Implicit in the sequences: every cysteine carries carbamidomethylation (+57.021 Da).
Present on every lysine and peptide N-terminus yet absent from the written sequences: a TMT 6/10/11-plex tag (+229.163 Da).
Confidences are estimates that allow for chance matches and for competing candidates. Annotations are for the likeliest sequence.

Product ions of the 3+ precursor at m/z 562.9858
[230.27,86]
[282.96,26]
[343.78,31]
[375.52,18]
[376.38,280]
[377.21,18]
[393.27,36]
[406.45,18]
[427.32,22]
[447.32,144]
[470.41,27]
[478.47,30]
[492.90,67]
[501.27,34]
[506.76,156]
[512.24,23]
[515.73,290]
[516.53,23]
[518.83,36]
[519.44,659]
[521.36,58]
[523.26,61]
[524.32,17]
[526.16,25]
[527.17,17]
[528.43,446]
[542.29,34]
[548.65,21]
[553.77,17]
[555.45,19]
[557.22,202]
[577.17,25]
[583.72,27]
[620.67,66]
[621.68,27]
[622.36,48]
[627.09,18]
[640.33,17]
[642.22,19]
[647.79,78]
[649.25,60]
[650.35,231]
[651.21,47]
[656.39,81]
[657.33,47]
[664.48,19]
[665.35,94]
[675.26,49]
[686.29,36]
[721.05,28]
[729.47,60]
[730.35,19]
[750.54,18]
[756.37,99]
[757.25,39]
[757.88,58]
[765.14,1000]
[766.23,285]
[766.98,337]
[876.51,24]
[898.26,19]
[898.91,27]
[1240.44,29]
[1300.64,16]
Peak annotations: y1 (376.38) | y1 13C (377.21) | b1 (393.27) | y2 (447.32) | y7++ (519.44) | b2 (521.36) | prec-H2O+++ (557.22) | a3 (622.36) | b3 (650.35) | b3 13C (651.21) | b9++ (656.39) | b5 (876.51)
Sequences that fit:
* YQELINDIAK + a sodium ion in place of a proton (+21.982 Da) (site open)	0.90
Organism: Mus musculus
Precursor neutral mass: 1685.936 Da

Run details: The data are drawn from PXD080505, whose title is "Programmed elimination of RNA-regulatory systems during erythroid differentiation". Species in the dataset: Homo sapiens and Mus musculus. Recorded for this sample: material: sorted blood reticulocytes; method: TMT multiplexed, SPS-MS3 with FAIMS; fraction: BPRP fraction 07. The protease here was trypsin. The spectra were recorded with CID fragmentation. Fragment m/z values are accurate only to about 0.5.